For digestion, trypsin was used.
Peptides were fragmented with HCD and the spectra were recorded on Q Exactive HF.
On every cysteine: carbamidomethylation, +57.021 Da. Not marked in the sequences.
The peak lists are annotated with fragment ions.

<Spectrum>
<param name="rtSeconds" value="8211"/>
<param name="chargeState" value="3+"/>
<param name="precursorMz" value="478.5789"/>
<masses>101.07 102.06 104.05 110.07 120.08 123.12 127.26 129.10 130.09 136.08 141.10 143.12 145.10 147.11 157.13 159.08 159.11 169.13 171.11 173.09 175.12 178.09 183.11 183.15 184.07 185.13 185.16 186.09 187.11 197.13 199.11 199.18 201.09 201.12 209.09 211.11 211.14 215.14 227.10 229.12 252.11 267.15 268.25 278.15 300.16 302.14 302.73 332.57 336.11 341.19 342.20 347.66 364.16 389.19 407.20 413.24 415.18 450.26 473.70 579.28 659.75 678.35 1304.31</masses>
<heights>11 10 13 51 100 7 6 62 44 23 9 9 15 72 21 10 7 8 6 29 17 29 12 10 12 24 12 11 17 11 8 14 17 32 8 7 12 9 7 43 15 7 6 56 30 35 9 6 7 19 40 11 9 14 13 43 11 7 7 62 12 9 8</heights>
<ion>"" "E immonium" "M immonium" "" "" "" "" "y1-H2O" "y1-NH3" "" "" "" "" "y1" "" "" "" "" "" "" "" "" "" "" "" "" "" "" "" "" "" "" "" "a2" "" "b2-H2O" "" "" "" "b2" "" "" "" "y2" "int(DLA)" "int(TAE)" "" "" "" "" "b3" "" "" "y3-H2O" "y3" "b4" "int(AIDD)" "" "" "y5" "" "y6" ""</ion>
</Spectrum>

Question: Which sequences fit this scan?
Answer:
1. LDLAIDDVTAEMK | 99%

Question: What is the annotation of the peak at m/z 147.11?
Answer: Ion y1 is the peak at m/z 147.11: the last residue (K), charge 1+.